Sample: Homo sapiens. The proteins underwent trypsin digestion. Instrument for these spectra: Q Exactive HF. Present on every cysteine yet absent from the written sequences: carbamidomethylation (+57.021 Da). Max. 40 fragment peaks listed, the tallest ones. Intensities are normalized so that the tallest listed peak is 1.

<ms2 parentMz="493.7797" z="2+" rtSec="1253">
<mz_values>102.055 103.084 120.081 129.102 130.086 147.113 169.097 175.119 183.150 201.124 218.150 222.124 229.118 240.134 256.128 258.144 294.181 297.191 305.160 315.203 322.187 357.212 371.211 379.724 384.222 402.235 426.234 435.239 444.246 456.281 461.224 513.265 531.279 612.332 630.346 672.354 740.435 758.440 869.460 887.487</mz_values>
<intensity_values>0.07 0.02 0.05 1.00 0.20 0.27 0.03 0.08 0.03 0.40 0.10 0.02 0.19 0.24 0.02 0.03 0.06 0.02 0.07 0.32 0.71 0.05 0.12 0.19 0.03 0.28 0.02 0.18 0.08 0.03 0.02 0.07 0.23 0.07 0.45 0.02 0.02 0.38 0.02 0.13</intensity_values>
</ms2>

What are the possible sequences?
VEKVESPAK, 0.99

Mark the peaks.
147.113 y1 | 218.150 y2 | 315.203 y3 | 402.235 y4 | 531.279 y5 | 630.346 y6 | 758.440 y7 | 379.724 y7++ | 887.487 y8 | 444.246 y8++ | 229.118 b2 | 357.212 b3 | 456.281 b4 | 672.354 b6 | 129.102 y1-H2O | 130.086 y1-NH3 | 297.191 y3-H2O | 384.222 y4-H2O | 513.265 y5-H2O | 612.332 y6-H2O | 740.435 y7-H2O | 371.211 y7-NH3++ | 435.239 y8-H2O++ | 201.124 a2 | 169.097 int(PA) | 240.134 int(EK-H2O) | 256.128 int(SPA) | 258.144 int(EK) | 102.055 immonium E

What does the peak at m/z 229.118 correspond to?
That's b2 at m/z 229.118, in other words the first 2 residues (VE), charge 1+.